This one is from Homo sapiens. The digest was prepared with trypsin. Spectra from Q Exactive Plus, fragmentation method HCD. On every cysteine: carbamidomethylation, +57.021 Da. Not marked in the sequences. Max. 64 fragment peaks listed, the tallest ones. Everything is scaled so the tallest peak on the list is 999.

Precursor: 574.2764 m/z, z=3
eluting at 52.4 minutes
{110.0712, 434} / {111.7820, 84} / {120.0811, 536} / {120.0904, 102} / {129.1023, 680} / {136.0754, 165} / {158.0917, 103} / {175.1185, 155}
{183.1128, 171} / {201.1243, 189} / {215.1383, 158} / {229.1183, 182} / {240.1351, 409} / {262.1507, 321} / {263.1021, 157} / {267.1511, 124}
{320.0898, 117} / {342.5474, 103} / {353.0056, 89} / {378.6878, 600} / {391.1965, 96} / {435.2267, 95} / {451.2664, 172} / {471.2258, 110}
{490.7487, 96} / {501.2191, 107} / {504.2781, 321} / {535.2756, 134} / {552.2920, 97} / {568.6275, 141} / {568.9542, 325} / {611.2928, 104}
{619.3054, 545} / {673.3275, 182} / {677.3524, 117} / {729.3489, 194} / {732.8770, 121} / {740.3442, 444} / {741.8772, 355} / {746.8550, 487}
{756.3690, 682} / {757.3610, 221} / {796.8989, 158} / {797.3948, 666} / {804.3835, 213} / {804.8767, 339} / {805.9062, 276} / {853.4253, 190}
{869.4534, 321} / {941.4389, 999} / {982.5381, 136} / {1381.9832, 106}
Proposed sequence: LDFFEKPDYDYLR
Estimated confidence: 99%
PTMs: none | Formula: C82H113N17O24 | Calculated monoisotopic mass: 1719.8144 Da | Precursor mass error: -4.1 ppm | Explained intensity: 28% | Bonds covered: 8 of 12 | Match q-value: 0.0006
Annotation: 120.0811 imm F, 136.0754 imm Y, 158.0917 y1-NH3, 175.1185 y1, 201.1243 a2, 229.1183 b2, 451.2664 y3, 471.2258 y7²⁺, 535.2756 y8²⁺, 673.3275 y10²⁺, 729.3489 y5, 746.8550 y11²⁺, 804.3835 y12²⁺, 941.4389 y7